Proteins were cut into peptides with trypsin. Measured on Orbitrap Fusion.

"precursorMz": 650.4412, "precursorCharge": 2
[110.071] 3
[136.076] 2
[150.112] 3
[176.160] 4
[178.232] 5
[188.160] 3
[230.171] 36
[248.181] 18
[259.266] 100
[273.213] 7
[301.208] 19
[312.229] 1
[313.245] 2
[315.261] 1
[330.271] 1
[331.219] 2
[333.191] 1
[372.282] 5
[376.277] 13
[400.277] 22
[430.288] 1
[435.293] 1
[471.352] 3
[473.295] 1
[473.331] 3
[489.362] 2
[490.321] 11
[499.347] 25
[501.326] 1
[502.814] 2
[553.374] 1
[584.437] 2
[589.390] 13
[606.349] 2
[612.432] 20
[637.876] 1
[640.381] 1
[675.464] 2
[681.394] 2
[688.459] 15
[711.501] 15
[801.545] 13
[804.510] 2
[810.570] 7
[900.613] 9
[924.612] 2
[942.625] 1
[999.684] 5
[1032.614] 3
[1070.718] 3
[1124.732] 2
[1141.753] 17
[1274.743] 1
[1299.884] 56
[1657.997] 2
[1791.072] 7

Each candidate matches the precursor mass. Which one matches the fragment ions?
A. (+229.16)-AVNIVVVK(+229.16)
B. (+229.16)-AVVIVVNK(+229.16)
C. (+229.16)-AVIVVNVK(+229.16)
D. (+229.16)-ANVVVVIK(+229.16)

Candidate B: (+229.16)-AVVIVVNK(+229.16).

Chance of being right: 99%
Labelled peaks: tag ion 230.171, a1 273.213, b1 301.208, VVI internal 312.229, a2 372.282, y1 376.277, b2 400.277, a3 471.352, y2-NH3 473.295, y2 490.321, b3 499.347, a4 584.437, y3 589.390, b4 612.432, y4 688.459, b5 711.501, y5 801.545, b6 810.570, y6 900.613, b7 924.612, y7 999.684, parent 1299.884